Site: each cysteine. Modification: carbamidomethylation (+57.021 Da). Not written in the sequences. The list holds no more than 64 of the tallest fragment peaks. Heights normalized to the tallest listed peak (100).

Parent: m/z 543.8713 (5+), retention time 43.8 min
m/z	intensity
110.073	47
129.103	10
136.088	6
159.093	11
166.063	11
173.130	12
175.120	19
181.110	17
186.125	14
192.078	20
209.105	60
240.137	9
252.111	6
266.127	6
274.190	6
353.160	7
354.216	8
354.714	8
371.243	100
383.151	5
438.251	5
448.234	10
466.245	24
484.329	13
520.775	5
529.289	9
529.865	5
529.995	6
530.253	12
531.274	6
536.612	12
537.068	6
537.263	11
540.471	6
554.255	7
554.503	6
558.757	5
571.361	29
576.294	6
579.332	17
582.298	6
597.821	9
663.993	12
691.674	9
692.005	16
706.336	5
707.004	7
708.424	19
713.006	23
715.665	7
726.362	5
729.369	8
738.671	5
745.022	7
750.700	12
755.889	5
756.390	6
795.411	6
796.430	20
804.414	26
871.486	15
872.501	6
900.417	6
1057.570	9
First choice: AHGSLLM(ox)MNHPTNTHWYHSLPVR
Estimated probability: 0.75
Other candidates: AHGSLLMM(ox)NHPTNTHWYHSLPVR (0.20)
Source protein: DNA oxidative demethylase ALKBH2 (ALKBH2, Q6NS38); Precursor neutral mass: 2714.320 Da
Assignments for the first candidate:
mz,ion
175.120,y1+
274.190,y2+
371.243,y3+
186.125,y3++
484.329,y4+
571.361,y5+
708.424,y6+
354.714,y6++
871.486,y7+
1057.570,y8+
529.289,y8++
597.821,y9++
755.889,y12++
804.414,y13++
536.612,y13+++
582.298,y14+++
663.993,y16+++
713.006,y17+++
750.700,y18+++
209.105,b2+
266.127,b3+
353.160,b4+
466.245,b5+
579.332,b6+
726.362,b7+
715.665,b18+++
354.216,y3-NH3+
520.775,y8-NH3++
795.411,y13-H2O++
448.234,b5-H2O+
181.110,a2+
438.251,a5+
540.471,p-NH3^5
252.111,internal-NH
383.151,internal-MNH
110.073,H immonium
159.093,W immonium
756.390,y12++ iso1

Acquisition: The biological source of the sample is Homo sapiens. The data were collected using HCD fragmentation.